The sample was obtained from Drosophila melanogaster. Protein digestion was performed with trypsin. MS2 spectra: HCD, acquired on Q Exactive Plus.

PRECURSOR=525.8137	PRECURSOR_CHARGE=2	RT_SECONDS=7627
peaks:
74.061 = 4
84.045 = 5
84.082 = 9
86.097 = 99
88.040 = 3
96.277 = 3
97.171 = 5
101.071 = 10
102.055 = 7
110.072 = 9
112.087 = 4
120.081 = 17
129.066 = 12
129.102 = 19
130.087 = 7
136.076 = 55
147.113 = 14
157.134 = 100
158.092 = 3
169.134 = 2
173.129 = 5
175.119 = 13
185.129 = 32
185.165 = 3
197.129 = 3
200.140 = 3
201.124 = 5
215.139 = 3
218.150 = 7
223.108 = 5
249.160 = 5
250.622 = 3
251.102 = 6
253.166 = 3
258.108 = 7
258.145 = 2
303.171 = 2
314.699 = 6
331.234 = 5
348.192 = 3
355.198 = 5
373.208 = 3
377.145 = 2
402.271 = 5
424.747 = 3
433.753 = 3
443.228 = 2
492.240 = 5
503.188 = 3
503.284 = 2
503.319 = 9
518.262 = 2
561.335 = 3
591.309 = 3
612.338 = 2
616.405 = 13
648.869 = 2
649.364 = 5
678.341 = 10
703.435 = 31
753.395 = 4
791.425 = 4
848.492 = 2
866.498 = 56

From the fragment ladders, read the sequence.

Taking the precursor at m/z 525.8137 with its charge of 2+, we get a neutral mass of 1049.613 Da.

Here is the y series, read from the C-terminus and starting from water plus a proton (19.018):
y1 147.113: +128.095 = K
y2 218.150: +71.037 = A
y3 331.234: +113.084 = L/I
y4 402.271: +71.037 = A
y5 503.319: +101.048 = T
y6 616.405: +113.086 = L/I
y7 703.435: +87.030 = S
y8 866.498: +163.063 = Y
Intact peptide (MH+) less the final y ion: 184.12 = possibly A + L/I

b series from the N-terminal end, starting value H+ (1.007):
b2 185.129: +184.122 = possibly A + L/I
b3 348.192: +163.063 = Y

Sequence with mass gaps: <gap 184.122>YSLTALAK. L is written for L/I.

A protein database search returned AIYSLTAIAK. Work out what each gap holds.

184.122 = AI (calculated 184.121)
The whole peptide comes to 1049.612 Da, against 1049.613 measured.

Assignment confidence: 99%
Explained peaks: 74.061: imm(T); 84.082: imm(K-NH3); 86.097: imm(L/I); 129.102: y1-H2O; 130.087: y1-NH3; 136.076: imm(Y); 147.113: y1; 157.134: a2; 185.129: b2; 197.129: int(LT-H2O); 200.140: y2-H2O; 201.124: y2-NH3; 215.139: int(LT); 218.150: y2; 223.108: int(YS-CO); 251.102: int(YS); 331.234: y3; 348.192: b3; 373.208: int(SLTA); 402.271: y4; 424.747: y8-H2O++; 433.753: y8++; 503.319: y5; 616.405: y6; 703.435: y7; 848.492: y8-H2O; 866.498: y8